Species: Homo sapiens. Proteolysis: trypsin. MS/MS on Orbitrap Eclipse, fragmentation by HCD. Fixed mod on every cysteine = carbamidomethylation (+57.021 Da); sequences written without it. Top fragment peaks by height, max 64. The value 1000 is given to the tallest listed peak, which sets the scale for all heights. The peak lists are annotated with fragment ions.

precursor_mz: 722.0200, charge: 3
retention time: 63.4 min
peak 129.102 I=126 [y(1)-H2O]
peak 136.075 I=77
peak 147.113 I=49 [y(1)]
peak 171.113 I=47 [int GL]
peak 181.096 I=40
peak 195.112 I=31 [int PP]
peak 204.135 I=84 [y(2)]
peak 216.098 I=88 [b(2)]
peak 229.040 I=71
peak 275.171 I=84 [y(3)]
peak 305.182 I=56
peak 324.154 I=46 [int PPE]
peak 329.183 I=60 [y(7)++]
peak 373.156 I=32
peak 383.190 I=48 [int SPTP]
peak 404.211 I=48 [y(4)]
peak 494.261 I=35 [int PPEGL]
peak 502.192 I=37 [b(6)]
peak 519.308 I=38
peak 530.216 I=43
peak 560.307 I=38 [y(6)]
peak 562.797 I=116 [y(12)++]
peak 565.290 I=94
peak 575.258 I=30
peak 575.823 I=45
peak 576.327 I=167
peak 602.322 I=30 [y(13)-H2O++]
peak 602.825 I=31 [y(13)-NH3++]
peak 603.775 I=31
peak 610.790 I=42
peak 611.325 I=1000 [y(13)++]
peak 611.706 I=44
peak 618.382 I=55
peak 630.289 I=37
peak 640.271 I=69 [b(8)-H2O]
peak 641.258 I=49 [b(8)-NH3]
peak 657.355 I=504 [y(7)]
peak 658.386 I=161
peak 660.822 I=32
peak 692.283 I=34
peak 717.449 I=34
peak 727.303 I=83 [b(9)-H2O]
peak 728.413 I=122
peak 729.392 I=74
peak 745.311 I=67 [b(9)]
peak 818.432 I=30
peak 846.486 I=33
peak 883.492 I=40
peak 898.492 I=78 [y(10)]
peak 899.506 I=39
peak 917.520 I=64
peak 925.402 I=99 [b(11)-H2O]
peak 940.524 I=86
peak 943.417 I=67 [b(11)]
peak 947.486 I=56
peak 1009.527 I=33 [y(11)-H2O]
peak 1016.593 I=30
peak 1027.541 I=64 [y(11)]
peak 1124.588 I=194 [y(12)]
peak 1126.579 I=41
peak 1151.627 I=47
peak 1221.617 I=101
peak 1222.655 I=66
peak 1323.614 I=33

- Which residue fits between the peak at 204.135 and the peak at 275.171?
  The distance between the peaks is 71.036, which fits the residue mass of alanine (A), 71.037.

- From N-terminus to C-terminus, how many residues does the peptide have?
  24 residues.

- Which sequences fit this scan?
  SQGGGDGVSPTPPEGLAPGVEAGK
Conf.: firm

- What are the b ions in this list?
  b2, b6, b9 and b11.

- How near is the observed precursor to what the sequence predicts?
  m/z calculated: 722.0221. Resulting error: -2.9 ppm.

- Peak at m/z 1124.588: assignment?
  Ion: y(12). m/z: 1124.588. Corresponds to the last 12 residues (PEGLAPGVEAGK), charge 1+.